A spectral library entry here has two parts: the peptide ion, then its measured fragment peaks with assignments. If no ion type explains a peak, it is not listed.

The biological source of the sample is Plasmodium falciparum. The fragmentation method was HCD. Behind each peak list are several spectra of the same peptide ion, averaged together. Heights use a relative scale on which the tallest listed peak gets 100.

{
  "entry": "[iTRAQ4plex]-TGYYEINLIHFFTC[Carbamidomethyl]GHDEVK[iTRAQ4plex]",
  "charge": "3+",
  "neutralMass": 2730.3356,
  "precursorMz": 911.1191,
  "mz": [110.071,136.076,145.108,291.215,390.283,438.247,466.241,501.316,519.326,601.309,629.307,634.352,674.854,758.346,760.859,771.414,828.432,871.432,985.476,988.464,1089.507,1098.557],
  "intensity": [30.4,54.0,25.1,94.1,63.1,53.2,40.2,36.1,49.4,16.4,43.8,48.9,22.7,100.0,13.2,14.9,21.5,50.9,62.1,12.6,11.9,19.2],
  "ion": ["H immonium","Y immonium","intact tag","y1","y2","a3","b3","y3-H2O","y3","a4","b4","y4","b10^2","b5","y11^2","y5","y6","b6","b7","y7","y8","b8"]
}
Confidence: 0.99

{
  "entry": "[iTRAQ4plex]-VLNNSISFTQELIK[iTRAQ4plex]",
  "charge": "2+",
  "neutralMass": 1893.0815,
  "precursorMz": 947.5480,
  "mz": [145.108,216.183,228.135,230.114,244.178,258.109,291.216,357.263,359.157,404.300,471.306,517.385,557.356,585.350,644.384,646.427,654.372,672.383,757.463,767.455,774.486,785.468,854.487,855.472,872.500,875.536,938.544,939.039,1001.555,1022.602,1109.636,1120.610,1222.722,1309.755,1377.720,1423.789],
  "intensity": [43.4,17.3,9.4,9.7,36.7,5.7,100.0,17.3,8.3,54.3,29.3,31.6,8.5,35.9,8.5,17.5,26.2,40.6,8.6,19.9,15.2,20.5,13.4,6.1,14.6,21.2,14.9,38.0,10.6,15.9,46.2,6.9,12.8,11.2,7.1,6.1],
  "ion": ["intact tag","a1","internal LN","internal TQ","b1","internal QE","y1","b2","internal TQE","y2","b3","y3","a4","b4","a5","y4","b5-H2O","b5","y5-NH3","b6-H2O","y5","b6","b7-H2O","b7-NH3","b7","y6","prec-H2O^2","prec-NH3^2","b8-H2O","y7","y8","b9","y9","y10","b11","y11"]
}
Confidence: 0.99